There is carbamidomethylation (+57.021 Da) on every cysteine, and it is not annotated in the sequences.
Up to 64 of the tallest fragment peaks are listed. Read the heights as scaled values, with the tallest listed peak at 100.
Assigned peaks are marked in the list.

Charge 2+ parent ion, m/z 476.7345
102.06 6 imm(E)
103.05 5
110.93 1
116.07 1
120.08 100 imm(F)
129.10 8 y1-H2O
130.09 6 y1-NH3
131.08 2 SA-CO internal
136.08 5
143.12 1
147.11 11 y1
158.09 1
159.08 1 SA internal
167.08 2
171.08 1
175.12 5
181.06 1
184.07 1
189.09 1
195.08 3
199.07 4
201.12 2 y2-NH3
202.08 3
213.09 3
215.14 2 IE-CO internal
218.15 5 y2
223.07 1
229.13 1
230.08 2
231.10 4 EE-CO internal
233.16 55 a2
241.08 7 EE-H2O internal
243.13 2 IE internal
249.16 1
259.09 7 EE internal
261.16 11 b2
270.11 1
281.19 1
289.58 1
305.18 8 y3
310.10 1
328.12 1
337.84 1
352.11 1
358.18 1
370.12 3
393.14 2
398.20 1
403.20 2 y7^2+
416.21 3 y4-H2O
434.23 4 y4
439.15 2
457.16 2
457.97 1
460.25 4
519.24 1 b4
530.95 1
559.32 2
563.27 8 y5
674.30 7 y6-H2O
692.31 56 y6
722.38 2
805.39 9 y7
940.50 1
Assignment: FIEEESAK (99%)
PTMs: none | Chemical formula: C42H65N9O16 | Theoretical neutral mass: 951.4549 Da | Matched intensity: 81% | Backbone bonds with an ion: 7 of 7 | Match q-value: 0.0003 | Source protein: BMA-CYC-2.2 (Bma-cyc-2.2, A0A0K0J057) | Organism: Brugia malayi | Residues the ladder does not order: none

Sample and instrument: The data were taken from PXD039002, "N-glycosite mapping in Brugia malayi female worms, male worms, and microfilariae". Taxon: Brugia malayi. Sample details: material: whole worms; time: adult male; treatment: PNGase F deglycosylation in 18O water; extract: total tryptic peptides (no enrichment). Enzyme: trypsin. The data come from Q Exactive.